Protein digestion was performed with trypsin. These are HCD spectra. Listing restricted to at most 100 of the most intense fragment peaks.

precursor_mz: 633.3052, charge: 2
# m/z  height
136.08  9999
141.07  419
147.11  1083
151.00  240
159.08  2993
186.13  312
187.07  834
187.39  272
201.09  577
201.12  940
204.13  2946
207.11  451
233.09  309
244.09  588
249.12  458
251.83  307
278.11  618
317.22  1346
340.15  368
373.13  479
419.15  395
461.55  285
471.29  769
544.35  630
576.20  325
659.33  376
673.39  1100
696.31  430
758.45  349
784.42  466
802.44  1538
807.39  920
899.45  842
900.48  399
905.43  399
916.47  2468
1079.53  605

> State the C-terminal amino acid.
The residue is lysine (K).

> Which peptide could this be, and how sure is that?
DAYNEENLLGK
Confidence: almost certain, 99%

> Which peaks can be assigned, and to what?
147.11: y1, 204.13: y2, 317.22: y3, 544.35: y5, 673.39: y6, 802.44: y7, 916.47: y8, 1079.53: y9, 187.07: b2, 186.13: y2-18, 784.42: y7-18, 899.45: y8-17, 576.20: b5-17, 159.08: a2, 244.09: internal NE, 278.11: internal YN, 373.13: internal NEE, 136.08: immonium Y

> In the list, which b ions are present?
b2.

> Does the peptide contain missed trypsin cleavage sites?
No missed cleavages.

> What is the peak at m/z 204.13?
The peak at m/z 204.13 is the ion y2, which here means the last 2 residues (GK), charge 1+.